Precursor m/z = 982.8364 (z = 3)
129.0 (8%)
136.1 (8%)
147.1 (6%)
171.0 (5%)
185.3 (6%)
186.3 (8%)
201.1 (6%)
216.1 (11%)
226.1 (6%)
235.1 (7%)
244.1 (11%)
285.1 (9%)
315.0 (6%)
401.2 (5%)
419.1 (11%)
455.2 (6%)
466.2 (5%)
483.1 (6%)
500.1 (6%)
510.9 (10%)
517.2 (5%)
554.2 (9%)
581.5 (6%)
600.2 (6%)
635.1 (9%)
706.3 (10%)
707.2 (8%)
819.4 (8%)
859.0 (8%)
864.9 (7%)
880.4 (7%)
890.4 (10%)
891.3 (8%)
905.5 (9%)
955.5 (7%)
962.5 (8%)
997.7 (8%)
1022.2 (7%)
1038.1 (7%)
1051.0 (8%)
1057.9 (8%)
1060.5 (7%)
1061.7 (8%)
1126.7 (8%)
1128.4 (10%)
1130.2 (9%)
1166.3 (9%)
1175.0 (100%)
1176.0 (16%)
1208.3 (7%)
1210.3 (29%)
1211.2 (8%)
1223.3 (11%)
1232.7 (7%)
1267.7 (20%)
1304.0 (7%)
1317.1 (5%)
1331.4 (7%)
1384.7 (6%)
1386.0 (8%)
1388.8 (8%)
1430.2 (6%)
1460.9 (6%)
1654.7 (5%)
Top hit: VANENAPEQALRPAFLSTFALATDQGSK
Match confidence: secure, 99%
Modifications: none; Calculated monoisotopic mass: 2945.4883 Da; Error: -0.3 ppm; Matched intensity: 43%; Backbone bonds with an ion: 14 of 27; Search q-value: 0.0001
Labelled peaks:
129.0 (8%) [y1-H2O]
136.1 (8%) [n/a]
147.1 (6%) [y1]
171.0 (5%) [b2]
185.3 (6%) [n/a]
186.3 (8%) [n/a]
201.1 (6%) [n/a]
216.1 (11%) [y2-H2O]
226.1 (6%) [n/a]
235.1 (7%) [n/a]
244.1 (11%) [n/a]
285.1 (9%) [b3]
315.0 (6%) [n/a]
401.2 (5%) [y4-H2O]
419.1 (11%) [y4]
455.2 (6%) [n/a]
466.2 (5%) [n/a]
483.1 (6%) [n/a]
500.1 (6%) [n/a]
510.9 (10%) [n/a]
517.2 (5%) [y5-NH3]
554.2 (9%) [n/a]
581.5 (6%) [n/a]
600.2 (6%) [n/a]
635.1 (9%) [y6]
706.3 (10%) [y7]
707.2 (8%) [n/a]
819.4 (8%) [y8]
859.0 (8%) [n/a]
864.9 (7%) [n/a]
880.4 (7%) [n/a]
890.4 (10%) [y9]
891.3 (8%) [n/a]
905.5 (9%) [n/a]
955.5 (7%) [b18(2+)]
962.5 (8%) [y18(2+)]
997.7 (8%) [y19(2+)]
1022.2 (7%) [n/a]
1038.1 (7%) [n/a]
1051.0 (8%) [n/a]
1057.9 (8%) [n/a]
1060.5 (7%) [n/a]
1061.7 (8%) [y20(2+)]
1126.7 (8%) [n/a]
1128.4 (10%) [n/a]
1130.2 (9%) [n/a]
1166.3 (9%) [n/a]
1175.0 (100%) [y22(2+)]
1176.0 (16%) [n/a]
1208.3 (7%) [n/a]
1210.3 (29%) [y23(2+)]
1211.2 (8%) [n/a]
1223.3 (11%) [n/a]
1232.7 (7%) [n/a]
1267.7 (20%) [n/a]
1304.0 (7%) [n/a]
1317.1 (5%) [n/a]
1331.4 (7%) [n/a]
1384.7 (6%) [n/a]
1386.0 (8%) [n/a]
1388.8 (8%) [y26(2+)]
1430.2 (6%) [n/a]
1460.9 (6%) [n/a]
1654.7 (5%) [n/a]

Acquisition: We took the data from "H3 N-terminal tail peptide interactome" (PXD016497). Sample from Xenopus laevis. Sample details: material: egg extract; extract: biotinylated H3.3 N-terminal tail peptide pull-down, streptavidin beads. Proteins were digested with trypsin. Which instrument and fragmentation? Orbitrap Fusion and HCD. Expect fragment mass errors of up to 0.5 m/z.